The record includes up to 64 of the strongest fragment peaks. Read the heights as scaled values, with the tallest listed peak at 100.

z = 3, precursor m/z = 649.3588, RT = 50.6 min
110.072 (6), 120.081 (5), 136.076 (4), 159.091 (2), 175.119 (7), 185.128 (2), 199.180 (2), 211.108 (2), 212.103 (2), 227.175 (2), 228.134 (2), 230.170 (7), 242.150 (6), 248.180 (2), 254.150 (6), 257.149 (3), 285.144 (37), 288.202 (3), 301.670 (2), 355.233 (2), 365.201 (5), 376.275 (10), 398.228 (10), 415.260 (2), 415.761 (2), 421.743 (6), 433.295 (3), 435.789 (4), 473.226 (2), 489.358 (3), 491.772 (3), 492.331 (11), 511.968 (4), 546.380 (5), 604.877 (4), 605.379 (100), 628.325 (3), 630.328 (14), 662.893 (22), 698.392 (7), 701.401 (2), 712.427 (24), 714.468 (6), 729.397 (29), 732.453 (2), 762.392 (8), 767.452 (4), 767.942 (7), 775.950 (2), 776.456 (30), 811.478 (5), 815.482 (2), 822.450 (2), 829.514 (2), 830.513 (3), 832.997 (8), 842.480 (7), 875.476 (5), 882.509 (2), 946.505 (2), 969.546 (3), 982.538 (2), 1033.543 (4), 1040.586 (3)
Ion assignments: y1 (175.12), y2 (288.20), y6 (762.39), y7 (875.48), y8 (946.51), y9 (1033.54), b4 (630.33), b5 (729.40), b6 (842.48), y6-CH4SO (698.39), y7-CH4SO (811.48), y8-CH4SO (882.51), y9-CH4SO (969.55), y10-CH4SO (1040.59), b8-H2O (982.54), a5 (701.40), intact tag (230.17)
Candidate peptides:
* [TMT6plex]-DEVGVLASALNNM[Oxidation]VLR, confident, 99%
Mods: a TMT 6/10/11-plex tag on the N-terminus and oxidation on M13 | Monoisotopic mass: 1945.0506 Da | Mass error: +2.1 ppm | Share of listed intensity explained: 22% | Cleavages seen: 9 of 15 | Residues whose order the peaks leave open: D1-G4, N11-V14

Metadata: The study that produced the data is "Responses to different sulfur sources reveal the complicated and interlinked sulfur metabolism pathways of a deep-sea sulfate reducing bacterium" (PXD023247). Sampled organism(s): Oceanidesulfovibrio marinus. Recorded for this sample: run type: fraction series; strain: CS1; material: cells. Digestion protease: trypsin. Fragmentation by HCD; spectra measured on Q Exactive Plus.